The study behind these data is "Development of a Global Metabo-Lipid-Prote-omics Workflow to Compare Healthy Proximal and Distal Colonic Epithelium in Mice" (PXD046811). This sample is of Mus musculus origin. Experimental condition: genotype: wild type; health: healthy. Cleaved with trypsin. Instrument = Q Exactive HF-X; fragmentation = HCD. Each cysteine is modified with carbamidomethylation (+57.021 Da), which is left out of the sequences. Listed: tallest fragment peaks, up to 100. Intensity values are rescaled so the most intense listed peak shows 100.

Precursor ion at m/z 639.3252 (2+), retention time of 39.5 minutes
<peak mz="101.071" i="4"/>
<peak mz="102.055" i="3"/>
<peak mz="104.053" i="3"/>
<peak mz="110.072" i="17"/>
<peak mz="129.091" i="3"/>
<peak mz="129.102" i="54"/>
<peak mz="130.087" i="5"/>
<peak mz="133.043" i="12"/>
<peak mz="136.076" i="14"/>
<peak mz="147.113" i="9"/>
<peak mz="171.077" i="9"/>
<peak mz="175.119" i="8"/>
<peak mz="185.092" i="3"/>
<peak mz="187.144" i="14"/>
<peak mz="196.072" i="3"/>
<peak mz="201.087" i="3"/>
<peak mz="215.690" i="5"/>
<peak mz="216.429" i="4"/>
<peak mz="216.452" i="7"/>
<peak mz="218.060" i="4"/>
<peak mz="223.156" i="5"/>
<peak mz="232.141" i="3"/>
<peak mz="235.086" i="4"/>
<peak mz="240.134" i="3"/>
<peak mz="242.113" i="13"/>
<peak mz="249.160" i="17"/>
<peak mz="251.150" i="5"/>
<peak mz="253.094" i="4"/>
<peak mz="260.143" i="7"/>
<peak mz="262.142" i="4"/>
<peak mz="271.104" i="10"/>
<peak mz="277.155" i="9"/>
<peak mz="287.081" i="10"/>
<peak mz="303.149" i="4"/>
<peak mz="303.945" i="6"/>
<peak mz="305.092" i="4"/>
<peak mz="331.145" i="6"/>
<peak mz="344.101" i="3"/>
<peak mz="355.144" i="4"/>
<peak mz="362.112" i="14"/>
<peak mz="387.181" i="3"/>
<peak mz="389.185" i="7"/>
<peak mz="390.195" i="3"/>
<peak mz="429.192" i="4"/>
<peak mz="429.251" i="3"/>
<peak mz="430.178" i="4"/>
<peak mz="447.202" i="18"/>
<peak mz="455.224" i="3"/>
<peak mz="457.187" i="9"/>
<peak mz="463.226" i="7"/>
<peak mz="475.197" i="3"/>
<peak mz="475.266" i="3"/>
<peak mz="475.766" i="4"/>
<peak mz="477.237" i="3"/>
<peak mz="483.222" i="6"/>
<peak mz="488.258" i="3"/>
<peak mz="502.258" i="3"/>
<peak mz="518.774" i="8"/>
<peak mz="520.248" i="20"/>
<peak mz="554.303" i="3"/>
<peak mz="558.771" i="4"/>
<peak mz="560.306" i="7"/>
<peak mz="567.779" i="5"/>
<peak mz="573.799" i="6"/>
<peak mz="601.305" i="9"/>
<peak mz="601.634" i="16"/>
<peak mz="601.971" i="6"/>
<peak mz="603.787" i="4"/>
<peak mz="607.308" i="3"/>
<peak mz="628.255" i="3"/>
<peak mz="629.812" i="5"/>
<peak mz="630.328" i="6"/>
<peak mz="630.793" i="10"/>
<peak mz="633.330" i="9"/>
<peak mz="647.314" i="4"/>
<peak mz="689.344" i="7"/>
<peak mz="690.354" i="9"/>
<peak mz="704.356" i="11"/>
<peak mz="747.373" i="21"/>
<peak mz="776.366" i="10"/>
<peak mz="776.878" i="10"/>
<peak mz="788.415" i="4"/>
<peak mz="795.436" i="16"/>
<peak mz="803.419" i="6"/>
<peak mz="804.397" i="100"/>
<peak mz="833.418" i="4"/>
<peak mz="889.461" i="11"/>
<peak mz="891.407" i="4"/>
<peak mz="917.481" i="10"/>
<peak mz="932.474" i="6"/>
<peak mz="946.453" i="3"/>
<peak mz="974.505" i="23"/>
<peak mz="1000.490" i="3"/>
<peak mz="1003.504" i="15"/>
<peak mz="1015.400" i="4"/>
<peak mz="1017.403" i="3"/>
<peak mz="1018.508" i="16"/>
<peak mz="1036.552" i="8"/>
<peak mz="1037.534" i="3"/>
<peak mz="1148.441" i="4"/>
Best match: MKETVEGLQDK
Match confidence: very likely
Modifications: none
Elemental formula: C53H92N14O20S
Share of listed intensity explained: 19%
Bond coverage: 9 of 10
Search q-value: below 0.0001
Measured neutral mass: 1276.636 Da
Fragment matches: 101.07 immonium Q, 102.06 immonium E, 104.05 immonium M, 129.10 y1-H2O, 130.09 y1-NH3, 147.11 y1, 260.14 b2, 262.14 y2, 389.19 b3, 390.20 y3, 560.31 y5, 573.80 y10^2+, 630.33 precursor-H2O^2+, 689.34 y6, 788.42 y7, 889.46 y8, 1000.49 y9-H2O, 1018.51 y9
Likely also present: GSCGIGGGIGGGSSR (2+, m/z 639.80): 175.12 y1, 305.09 b3, 362.11 b4, 463.23 y5, 475.20 b5, 520.25 y6, 633.33 y7, 690.35 y8, 747.37 y9, 804.40 y10, 917.48 y11, 974.51 y12